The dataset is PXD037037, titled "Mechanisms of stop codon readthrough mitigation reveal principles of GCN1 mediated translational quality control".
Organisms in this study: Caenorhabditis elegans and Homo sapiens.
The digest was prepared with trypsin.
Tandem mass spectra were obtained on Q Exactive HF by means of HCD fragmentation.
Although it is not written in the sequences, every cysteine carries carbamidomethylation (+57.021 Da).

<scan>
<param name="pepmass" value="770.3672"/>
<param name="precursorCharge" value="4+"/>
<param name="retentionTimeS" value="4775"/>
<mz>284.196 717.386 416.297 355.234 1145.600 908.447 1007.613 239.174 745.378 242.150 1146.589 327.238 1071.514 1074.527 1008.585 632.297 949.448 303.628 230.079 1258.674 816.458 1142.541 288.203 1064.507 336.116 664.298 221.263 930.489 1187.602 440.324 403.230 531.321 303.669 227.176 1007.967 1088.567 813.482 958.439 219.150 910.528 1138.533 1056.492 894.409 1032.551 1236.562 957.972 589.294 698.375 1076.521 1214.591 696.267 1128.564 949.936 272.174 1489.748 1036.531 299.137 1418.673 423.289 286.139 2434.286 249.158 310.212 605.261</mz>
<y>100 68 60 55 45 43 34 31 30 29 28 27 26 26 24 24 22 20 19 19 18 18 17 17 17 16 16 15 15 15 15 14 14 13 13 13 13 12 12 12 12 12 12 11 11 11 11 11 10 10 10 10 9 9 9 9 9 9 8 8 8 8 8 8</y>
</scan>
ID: GLLALGDYM[Oxidation]NVQ[Deamidated]CHACIGGTNVGEDIRK
Conf.: 70%
What each peak is:
  284.196 b3
  717.386 y6
  416.297 y3
  355.234 b4
  1145.600 y11
  745.378 y14²⁺
  242.150 int. ALG
  327.238 a4
  1258.674 y12
  816.458 y7
  1064.507 b10
  336.116 int. GDY
  930.489 y8
  531.321 y4
  227.176 int. LL
  1007.967 y18²⁺
  1088.567 y10
  958.439 y17²⁺
  1056.492 y19-NH3²⁺
  1128.564 y11-NH3
  949.936 y17-NH3²⁺
  1489.748 y14
  286.139 int. LGD